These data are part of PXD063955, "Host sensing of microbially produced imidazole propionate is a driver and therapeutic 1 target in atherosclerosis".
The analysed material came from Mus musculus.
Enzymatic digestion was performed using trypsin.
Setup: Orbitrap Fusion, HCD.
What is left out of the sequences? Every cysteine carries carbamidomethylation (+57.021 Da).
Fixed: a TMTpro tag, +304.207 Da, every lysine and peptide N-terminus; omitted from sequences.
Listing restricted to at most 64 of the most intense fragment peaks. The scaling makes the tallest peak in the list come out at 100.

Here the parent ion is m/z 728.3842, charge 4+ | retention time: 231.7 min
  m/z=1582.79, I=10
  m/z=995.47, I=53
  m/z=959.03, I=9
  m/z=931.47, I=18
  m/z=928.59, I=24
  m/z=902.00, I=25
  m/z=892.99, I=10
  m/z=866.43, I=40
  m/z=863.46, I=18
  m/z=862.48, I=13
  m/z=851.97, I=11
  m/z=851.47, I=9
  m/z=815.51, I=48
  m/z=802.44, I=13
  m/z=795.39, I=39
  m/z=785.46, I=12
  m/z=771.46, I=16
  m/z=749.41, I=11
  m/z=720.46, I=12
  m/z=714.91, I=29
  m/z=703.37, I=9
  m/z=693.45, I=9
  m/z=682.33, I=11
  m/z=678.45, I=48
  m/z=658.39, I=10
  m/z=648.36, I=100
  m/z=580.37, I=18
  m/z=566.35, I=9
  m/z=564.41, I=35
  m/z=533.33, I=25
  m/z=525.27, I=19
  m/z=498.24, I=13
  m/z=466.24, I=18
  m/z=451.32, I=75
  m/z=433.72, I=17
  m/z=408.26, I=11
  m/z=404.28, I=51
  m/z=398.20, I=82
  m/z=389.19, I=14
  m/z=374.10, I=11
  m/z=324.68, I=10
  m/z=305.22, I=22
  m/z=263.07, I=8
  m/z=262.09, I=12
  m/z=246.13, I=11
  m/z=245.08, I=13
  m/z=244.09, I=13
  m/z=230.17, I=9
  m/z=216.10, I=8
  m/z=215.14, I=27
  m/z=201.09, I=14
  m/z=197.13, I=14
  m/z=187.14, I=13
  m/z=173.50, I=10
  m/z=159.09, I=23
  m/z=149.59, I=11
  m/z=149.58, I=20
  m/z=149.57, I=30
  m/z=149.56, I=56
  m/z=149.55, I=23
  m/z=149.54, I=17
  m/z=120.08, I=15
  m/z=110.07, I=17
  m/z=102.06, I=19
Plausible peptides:
1) VEDM[+15.9949]AELTCLNEASVLHNLK, 0.99
Precursor error: -1.6 ppm; Matched intensity: 60%; Backbone bonds with an ion: 15 of 19; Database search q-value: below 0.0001
Identified fragments:
  m/z=1582.79, I=10 = none
  m/z=995.47, I=53 = b6
  m/z=959.03, I=9 = none
  m/z=931.47, I=18 = b6-64
  m/z=928.59, I=24 = y5
  m/z=902.00, I=25 = y13^2
  m/z=892.99, I=10 = y13-18^2
  m/z=866.43, I=40 = b5
  m/z=863.46, I=18 = none
  m/z=862.48, I=13 = none
  m/z=851.97, I=11 = y12^2 iso1
  m/z=851.47, I=9 = y12^2
  m/z=815.51, I=48 = y4
  m/z=802.44, I=13 = b5-64
  m/z=795.39, I=39 = b4
  m/z=785.46, I=12 = none
  m/z=771.46, I=16 = y11^2
  m/z=749.41, I=11 = none
  m/z=720.46, I=12 = none
  m/z=714.91, I=29 = y10^2
  m/z=703.37, I=9 = none
  m/z=693.45, I=9 = none
  m/z=682.33, I=11 = none
  m/z=678.45, I=48 = y3
  m/z=658.39, I=10 = none
  m/z=648.36, I=100 = b3
  m/z=580.37, I=18 = none
  m/z=566.35, I=9 = none
  m/z=564.41, I=35 = y2
  m/z=533.33, I=25 = b2
  m/z=525.27, I=19 = none
  m/z=498.24, I=13 = none
  m/z=466.24, I=18 = none
  m/z=451.32, I=75 = y1
  m/z=433.72, I=17 = none
  m/z=408.26, I=11 = y4^2
  m/z=404.28, I=51 = b1
  m/z=398.20, I=82 = none
  m/z=389.19, I=14 = none
  m/z=374.10, I=11 = none
  m/z=324.68, I=10 = none
  m/z=305.22, I=22 = whole tag
  m/z=263.07, I=8 = internal-DM[+15.9949]
  m/z=262.09, I=12 = internal-TC
  m/z=246.13, I=11 = none
  m/z=245.08, I=13 = internal-ED
  m/z=244.09, I=13 = internal-NE
  m/z=230.17, I=9 = none
  m/z=216.10, I=8 = internal-NE-28
  m/z=215.14, I=27 = internal-LT
  m/z=201.09, I=14 = internal-AE
  m/z=197.13, I=14 = internal-LT-18
  m/z=187.14, I=13 = internal-LT-28
  m/z=173.50, I=10 = none
  m/z=159.09, I=23 = none
  m/z=149.59, I=11 = none
  m/z=149.58, I=20 = none
  m/z=149.57, I=30 = none
  m/z=149.56, I=56 = none
  m/z=149.55, I=23 = none
  m/z=149.54, I=17 = none
  m/z=120.08, I=15 = none
  m/z=110.07, I=17 = imm. H
  m/z=102.06, I=19 = imm. E